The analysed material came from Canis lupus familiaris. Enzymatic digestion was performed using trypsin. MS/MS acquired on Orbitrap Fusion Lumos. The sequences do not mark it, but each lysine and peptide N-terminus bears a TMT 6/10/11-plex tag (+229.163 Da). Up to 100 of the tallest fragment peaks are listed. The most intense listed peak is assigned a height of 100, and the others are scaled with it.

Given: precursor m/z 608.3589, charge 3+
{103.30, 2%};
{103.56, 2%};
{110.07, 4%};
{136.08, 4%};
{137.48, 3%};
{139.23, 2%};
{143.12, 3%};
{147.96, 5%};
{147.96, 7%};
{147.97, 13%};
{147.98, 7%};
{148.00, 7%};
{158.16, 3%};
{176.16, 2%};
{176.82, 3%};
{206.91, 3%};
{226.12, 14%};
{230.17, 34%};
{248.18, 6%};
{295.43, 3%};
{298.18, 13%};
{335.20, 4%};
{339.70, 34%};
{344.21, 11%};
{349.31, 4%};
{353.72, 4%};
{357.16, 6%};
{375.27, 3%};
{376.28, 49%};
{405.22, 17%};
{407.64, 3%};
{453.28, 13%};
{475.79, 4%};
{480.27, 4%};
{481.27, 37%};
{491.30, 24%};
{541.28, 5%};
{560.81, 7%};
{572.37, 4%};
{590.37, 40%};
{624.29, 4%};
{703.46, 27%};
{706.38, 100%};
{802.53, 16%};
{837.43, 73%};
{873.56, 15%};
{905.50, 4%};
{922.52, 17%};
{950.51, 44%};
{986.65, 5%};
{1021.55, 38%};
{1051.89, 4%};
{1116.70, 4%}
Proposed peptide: NHPQMIAVLVDK, 0.99
PTMs: only the fixed ones | Calculated monoisotopic mass: 1822.0541 Da | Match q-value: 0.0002 | Protein's organism: Canis lupus
What each peak is:
* 376.28 = y1 +K
* 491.30 = y2 +D
* 590.37 = y3 +V
* 703.46 = y4 +L
* 802.53 = y5 +V
* 873.56 = y6 +A
* 986.65 = y7 +I
* 344.21 = b1 +N
* 481.27 = b2 +H
* 706.38 = b4 +PQ
* 837.43 = b5 +M
* 950.51 = b6 +I
* 1021.55 = b7 +A
* 560.81 = b8++ +V
* 572.37 = y3-H2O
* 453.28 = a2
* 922.52 = a6
* 226.12 = int PQ
* 357.16 = int PQM
* 541.28 = int PQMIA
* 110.07 = Imm-H
* 230.17 = intact tag